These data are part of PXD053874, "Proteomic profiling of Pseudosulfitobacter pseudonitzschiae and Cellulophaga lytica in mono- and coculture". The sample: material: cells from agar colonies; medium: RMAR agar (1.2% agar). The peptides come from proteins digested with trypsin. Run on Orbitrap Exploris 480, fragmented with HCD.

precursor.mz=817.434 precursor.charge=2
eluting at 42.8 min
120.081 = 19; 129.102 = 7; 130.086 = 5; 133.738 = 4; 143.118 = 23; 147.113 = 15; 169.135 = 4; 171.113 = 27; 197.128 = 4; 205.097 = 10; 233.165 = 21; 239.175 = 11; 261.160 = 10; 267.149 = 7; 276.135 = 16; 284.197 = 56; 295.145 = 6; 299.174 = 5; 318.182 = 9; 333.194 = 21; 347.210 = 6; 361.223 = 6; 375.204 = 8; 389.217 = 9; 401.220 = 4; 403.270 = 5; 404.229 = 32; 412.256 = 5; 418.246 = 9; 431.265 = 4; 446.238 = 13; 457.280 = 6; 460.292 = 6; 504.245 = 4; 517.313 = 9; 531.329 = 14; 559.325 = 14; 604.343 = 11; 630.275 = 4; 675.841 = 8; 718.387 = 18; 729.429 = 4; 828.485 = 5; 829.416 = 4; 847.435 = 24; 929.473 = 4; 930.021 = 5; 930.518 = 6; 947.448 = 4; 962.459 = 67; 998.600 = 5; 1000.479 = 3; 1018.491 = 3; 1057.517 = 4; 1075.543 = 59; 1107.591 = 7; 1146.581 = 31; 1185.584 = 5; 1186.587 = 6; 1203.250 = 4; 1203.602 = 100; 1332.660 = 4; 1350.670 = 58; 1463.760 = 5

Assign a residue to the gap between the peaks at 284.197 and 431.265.
Delta = 147.068; match: phenylalanine (F) (residue mass 147.068).

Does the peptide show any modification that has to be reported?
Modifications to report: none.

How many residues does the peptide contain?
A total of 15 residues.

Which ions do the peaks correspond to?
147.113 y1 | 333.194 y2 | 404.229 y3 | 517.313 y4 | 604.343 y5 | 718.387 y6 | 847.435 y7 | 962.459 y8 | 1075.543 y9 | 1146.581 y10 | 1203.602 y11 | 1350.670 y12 | 675.841 y12++ | 1463.760 y13 | 171.113 b2 | 284.197 b3 | 431.265 b4 | 559.325 b6 | 129.102 y1-H2O | 130.086 y1-NH3 | 829.416 y7-H2O | 1185.584 y11-H2O | 1332.660 y12-H2O | 143.118 a2 | 403.270 a4 | 531.329 a6 | 205.097 int. FG | 233.165 int. IF-CO | 261.160 int. IF | 276.135 int. FGA | 318.182 int. IFG | 389.217 int. IFGA | 120.081 imm F | 1186.587 y11-H2O 13C

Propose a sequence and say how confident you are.
GIIFGALDENSIAWK
ID confidence: 99%
Also possible: none close

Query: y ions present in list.
y1, y2, y3, y4, y5, y6, y7, y8, y9, y10, y11, y12 and y13.